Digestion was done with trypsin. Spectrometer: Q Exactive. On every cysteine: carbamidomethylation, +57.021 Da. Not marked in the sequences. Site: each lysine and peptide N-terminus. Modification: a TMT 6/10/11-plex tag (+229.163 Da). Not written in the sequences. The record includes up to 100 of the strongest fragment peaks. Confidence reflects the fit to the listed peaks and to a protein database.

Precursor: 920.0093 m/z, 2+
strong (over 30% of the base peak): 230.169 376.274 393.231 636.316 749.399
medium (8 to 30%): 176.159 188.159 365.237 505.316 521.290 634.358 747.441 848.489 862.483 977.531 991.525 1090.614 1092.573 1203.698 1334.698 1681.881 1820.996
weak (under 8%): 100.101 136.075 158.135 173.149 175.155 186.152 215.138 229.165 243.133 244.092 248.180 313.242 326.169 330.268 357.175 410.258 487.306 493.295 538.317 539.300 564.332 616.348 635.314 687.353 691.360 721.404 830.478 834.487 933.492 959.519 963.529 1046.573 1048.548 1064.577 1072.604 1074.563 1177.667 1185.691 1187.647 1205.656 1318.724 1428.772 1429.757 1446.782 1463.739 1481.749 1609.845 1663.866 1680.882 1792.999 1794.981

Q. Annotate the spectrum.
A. 376.274 [y(1) +K], 505.316 [y(2) +E], 634.358 [y(3) +E], 747.441 [y(4) +L], 848.489 [y(5) +T], 977.531 [y(6) +E], 1090.614 [y(7) +L], 1203.698 [y(8) +I], 1318.724 [y(9) +D], 1446.782 [y(10) +Q], 393.231 [b(1) +Y], 521.290 [b(2) +Q], 636.316 [b(3) +D], 749.399 [b(4) +I], 862.483 [b(5) +L], 991.525 [b(6) +E], 1092.573 [b(7) +T], 1205.656 [b(8) +L], 1334.698 [b(9) +E], 1463.739 [b(10) +E], 487.306 [y(2)-H2O], 616.348 [y(3)-H2O], 830.478 [y(5)-H2O], 959.519 [y(6)-H2O], 1072.604 [y(7)-H2O], 1185.691 [y(8)-H2O], 1428.772 [y(10)-H2O], 1429.757 [y(10)-NH3], 1074.563 [b(7)-H2O], 1187.647 [b(8)-H2O], 365.237 [a(1)], 493.295 [a(2)], 721.404 [a(4)], 834.487 [a(5)], 963.529 [a(6)], 1064.577 [a(7)], 1177.667 [a(8)], 215.138 [TL internal], 243.133 [LE internal], 244.092 [QD internal], 357.175 [QDI internal], 136.075 [imm. Y], 230.169 [whole tag]

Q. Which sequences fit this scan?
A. YQDILETLEEK
Confidence in the match: firm
Could also be: -

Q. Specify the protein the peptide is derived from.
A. Large ribosomal subunit protein uL13 (NEMVEDRAFT_v1g188032, A7SBZ8), residues 149 to 159.